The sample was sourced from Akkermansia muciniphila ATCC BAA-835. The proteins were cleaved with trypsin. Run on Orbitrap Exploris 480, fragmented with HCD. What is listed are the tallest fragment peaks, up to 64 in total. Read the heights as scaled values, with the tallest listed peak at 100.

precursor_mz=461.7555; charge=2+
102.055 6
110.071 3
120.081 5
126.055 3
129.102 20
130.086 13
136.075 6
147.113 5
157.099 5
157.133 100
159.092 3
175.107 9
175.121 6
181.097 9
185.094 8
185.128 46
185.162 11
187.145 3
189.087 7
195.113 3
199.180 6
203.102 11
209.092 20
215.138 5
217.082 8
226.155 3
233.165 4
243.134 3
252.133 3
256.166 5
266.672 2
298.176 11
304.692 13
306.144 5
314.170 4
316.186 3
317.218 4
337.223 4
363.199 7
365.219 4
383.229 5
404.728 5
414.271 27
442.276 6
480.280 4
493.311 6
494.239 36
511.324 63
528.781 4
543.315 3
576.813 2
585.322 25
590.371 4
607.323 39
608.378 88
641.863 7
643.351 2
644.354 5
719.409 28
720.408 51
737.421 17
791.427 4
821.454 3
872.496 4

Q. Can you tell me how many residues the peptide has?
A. 8 residues long.

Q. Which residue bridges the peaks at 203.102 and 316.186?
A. Spacing 113.084 -> leucine or isoleucine (L/I), residue mass 113.084.

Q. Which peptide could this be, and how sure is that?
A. TTLIMTSR
Conf.: firm, 99%
Alternatives: none

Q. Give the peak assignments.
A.
- y6, 720.41
- y5, 607.32
- y4, 494.24
- b3-H2O, 298.18
- b2, 203.10
- a2, 175.11
- b2-H2O, 185.09
- y3, 363.20
- y1, 175.12
- y7, 821.45
- b3, 316.19
- b6-H2O, 643.35
Probably co-isolated: AIEPPPGIK/2 at m/z 461.27, with y1 147.11, b2 185.13, b3 314.17, y3 317.22, y4 414.27, y5 511.32, y6 608.38, y7 737.42